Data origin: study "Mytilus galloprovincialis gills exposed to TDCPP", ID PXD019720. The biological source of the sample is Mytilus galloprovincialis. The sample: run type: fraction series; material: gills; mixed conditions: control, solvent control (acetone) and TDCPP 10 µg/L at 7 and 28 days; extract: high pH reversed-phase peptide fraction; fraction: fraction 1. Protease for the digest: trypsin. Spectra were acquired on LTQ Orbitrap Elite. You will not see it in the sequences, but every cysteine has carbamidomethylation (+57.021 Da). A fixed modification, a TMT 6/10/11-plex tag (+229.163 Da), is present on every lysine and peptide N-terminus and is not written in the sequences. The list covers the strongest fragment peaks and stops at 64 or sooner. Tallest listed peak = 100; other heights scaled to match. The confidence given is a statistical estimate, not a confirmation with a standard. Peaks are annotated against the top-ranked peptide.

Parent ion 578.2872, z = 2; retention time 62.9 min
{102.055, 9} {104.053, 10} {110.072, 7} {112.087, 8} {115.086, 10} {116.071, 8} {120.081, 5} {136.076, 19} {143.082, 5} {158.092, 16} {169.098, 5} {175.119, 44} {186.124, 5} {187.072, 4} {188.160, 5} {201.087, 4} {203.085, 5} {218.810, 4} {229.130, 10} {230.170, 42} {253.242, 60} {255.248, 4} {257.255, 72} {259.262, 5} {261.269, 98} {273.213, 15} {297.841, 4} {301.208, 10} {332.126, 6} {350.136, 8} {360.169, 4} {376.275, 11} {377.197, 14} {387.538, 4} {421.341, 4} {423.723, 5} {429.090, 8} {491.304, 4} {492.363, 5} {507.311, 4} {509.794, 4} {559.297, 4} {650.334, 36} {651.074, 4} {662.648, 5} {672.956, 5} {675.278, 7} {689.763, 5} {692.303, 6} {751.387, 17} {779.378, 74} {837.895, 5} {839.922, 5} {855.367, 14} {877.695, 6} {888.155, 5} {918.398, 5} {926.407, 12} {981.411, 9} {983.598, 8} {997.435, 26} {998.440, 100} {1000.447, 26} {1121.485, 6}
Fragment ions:
102.055: imm E
104.053: imm M
112.087: imm R-17
136.076: imm Y
158.092: y1-17
175.119: y1
229.130: y2-17
230.170: intact tag
273.213: a1
301.208: b1
332.126: int AEM
350.136: int YDA
360.169: y3-17
377.197: y3
650.334: b4
675.278: y6-17
692.303: y6
751.387: a5
779.378: b5
855.367: y7
Candidate sequences:
1. AYDAEMAR, very likely, 95%
PTMs: only the fixed ones | Precursor mass error: +0.5 ppm | Intensity explained: 38% | Protein's organism: Mytilus galloprovincialis | Residues the ladder does not order: D3-A4, M6-A7